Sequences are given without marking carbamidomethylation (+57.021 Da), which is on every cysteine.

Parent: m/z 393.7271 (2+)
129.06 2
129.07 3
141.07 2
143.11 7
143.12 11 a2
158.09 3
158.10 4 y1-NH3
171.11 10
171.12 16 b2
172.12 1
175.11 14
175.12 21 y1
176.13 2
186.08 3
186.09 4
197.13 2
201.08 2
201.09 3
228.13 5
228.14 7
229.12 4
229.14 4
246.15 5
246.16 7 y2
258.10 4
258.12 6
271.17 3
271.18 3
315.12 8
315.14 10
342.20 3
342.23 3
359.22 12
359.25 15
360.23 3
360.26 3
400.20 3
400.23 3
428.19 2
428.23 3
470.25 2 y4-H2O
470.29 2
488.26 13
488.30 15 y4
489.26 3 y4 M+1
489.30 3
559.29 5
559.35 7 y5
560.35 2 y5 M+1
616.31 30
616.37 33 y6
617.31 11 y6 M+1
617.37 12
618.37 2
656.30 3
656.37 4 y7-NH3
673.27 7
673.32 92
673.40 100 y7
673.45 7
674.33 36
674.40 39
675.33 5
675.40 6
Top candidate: IGGALEAR
Reliability: 70%
Not ruled out: IGGAELAR (prob. 25%)

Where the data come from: The digestion used trypsin. For these measurements the instrument was Orbitrap Fusion Lumos. Expect fragment mass errors of up to 0.5 m/z.